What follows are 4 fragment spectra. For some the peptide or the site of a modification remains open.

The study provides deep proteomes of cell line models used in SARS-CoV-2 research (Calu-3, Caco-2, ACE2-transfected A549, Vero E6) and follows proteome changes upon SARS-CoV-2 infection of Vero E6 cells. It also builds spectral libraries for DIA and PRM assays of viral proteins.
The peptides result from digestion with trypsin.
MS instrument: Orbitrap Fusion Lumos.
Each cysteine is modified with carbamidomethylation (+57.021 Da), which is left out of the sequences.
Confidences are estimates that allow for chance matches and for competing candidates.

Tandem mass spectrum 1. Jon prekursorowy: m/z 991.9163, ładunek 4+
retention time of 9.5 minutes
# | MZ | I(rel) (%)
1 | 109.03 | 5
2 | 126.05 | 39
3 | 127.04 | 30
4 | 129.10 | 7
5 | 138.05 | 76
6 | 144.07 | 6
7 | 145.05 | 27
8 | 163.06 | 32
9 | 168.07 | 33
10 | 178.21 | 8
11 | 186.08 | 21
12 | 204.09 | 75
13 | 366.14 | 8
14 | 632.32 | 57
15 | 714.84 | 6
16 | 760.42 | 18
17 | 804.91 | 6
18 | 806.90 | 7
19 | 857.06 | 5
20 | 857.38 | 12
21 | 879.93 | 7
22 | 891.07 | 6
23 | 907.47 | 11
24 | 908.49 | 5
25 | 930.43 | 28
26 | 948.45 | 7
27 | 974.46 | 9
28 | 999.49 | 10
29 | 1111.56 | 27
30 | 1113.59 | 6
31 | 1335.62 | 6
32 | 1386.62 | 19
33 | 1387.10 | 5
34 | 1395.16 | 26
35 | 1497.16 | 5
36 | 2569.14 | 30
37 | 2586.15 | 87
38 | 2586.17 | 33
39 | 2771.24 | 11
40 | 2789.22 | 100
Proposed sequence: DSSGN[Glycan:HexNAc2Hex6]ETHFTGNEVGFFKPISCR
How sure: 90%
Labelled peaks: y5 (632.32), y6 (760.42), y7 (907.47), y9 (1111.56), y15^2 (879.93), y16^2 (948.45), oxonium HexNAc fragment (138.05), oxonium HexNAc fragment (144.07), oxonium HexNAc-2H2O (168.07), oxonium HexNAc-H2O (186.08), oxonium HexNAc (204.09), oxonium HexHexNAc (366.14), Y1^3 (930.43), Y0 (2586.17), Y1 (2789.22)

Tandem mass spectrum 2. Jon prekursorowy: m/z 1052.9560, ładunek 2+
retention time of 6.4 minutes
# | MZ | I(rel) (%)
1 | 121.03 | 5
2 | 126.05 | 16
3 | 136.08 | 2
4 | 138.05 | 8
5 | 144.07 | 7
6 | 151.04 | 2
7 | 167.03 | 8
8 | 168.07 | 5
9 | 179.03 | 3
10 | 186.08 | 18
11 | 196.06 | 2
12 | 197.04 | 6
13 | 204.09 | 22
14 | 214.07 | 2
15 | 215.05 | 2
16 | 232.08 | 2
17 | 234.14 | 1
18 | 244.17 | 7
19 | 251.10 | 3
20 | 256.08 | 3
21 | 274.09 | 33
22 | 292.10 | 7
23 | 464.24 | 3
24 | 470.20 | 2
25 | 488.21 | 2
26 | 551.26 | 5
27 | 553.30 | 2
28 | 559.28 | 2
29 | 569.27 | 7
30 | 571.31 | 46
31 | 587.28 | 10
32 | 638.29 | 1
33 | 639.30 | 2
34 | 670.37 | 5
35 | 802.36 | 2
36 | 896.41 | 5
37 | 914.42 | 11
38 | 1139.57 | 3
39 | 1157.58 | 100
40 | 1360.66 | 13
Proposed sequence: no peptide assigned

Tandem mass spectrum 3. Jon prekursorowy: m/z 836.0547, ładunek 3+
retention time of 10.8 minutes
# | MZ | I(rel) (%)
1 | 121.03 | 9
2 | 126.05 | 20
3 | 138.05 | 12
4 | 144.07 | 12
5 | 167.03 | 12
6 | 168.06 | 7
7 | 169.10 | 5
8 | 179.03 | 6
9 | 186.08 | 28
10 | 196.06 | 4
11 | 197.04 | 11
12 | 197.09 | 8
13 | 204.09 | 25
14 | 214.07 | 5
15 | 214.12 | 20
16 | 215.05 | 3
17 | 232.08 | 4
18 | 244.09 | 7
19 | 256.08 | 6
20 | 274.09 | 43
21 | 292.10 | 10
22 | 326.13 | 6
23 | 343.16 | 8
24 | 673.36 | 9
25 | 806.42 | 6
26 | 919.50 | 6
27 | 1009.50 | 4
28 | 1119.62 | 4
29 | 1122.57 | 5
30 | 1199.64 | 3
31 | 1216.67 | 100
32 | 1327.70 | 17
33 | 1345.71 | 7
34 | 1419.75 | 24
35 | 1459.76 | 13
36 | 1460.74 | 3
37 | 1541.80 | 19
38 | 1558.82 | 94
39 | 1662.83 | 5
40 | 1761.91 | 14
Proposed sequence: VNEPSILEMSRGVK and O-linked sugar of composition HexNAc1Hex1NeuAc2 (+947.323 Da), position not fixed by the fragments
How sure: 90%
Labelled peaks: y7 (806.42), y8 (919.50), y10 (1119.62), y11 (1216.67), y12 (1345.71), y12^2 (673.36), y13 (1459.76), b2 (214.12), b3 (343.16), y11-17 (1199.64), y12-18 (1327.70), b2-17 (197.09), b3-17 (326.13), oxonium HexNAc fragment (138.05), oxonium HexNAc fragment (144.07), oxonium HexNAc-2H2O (168.06), oxonium HexNAc-H2O (186.08), oxonium HexNAc (204.09), oxonium NeuAc-H2O (274.09), oxonium NeuAc (292.10), Y0 (1558.82), Y1 (1761.91), NE internal (244.09)

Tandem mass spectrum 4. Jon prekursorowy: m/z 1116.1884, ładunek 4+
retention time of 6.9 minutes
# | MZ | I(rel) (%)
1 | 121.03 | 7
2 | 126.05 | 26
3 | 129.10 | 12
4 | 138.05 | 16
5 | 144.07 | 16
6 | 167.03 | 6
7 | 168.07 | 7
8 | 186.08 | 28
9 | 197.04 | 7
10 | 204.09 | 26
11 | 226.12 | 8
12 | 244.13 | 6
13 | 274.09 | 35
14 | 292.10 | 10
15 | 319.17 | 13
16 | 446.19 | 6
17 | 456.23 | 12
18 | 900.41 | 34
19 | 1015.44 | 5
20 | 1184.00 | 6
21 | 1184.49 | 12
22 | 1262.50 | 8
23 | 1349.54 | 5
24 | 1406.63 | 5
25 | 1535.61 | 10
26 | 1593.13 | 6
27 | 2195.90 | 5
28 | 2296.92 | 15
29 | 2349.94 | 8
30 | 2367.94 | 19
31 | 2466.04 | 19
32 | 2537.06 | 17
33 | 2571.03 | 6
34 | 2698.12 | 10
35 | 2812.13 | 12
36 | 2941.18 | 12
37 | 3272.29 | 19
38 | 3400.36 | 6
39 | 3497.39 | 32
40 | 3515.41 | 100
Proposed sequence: none found